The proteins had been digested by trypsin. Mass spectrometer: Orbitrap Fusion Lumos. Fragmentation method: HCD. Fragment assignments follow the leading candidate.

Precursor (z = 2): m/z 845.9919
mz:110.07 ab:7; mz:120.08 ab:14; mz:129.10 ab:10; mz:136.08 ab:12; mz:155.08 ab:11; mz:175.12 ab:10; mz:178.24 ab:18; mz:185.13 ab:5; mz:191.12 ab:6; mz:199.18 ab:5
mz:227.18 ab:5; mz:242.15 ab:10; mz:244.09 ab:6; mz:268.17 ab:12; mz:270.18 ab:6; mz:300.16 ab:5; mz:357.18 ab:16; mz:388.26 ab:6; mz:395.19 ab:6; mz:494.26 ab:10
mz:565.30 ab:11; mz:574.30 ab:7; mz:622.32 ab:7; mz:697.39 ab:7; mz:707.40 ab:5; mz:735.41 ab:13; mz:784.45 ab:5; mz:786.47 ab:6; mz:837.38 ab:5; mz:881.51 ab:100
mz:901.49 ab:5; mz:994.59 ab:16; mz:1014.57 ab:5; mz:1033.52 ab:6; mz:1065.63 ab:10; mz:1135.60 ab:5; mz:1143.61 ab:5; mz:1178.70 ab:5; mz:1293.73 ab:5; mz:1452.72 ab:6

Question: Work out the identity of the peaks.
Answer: 881.51 = y9; 994.59 = y10; 357.18 = internal-LQD; 565.30 = internal-PPEAVA; 1065.63 = y11; 129.10 = a2; 242.15 = internal-LQ; 494.26 = internal-PPEAV; 697.39 = b7; 270.18 = b3; 244.09 = internal-QD; 395.19 = internal-PPEA; 388.26 = y4; 1178.70 = y12; 784.45 = y8; 185.13 = internal-LA; 300.16 = internal-DLA; 1293.73 = y13

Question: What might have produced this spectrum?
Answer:
  GVLQDLALPPEAVAGIK, 0.99

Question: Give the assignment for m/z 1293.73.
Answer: The identity of the m/z 1293.73 peak is y13: the last 13 residues (DLALPPEAVAGIK), charge 1+.

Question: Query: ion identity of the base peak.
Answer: m/z 881.51, ion y9, the last 9 residues (PPEAVAGIK), charge 1+.

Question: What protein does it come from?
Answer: ATP phosphoribosyltransferase regulatory subunit (hisZ, Q2RGV6), residues 171 to 187 (other genes whose proteins hold it: 1).

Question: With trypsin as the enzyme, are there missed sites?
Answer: None.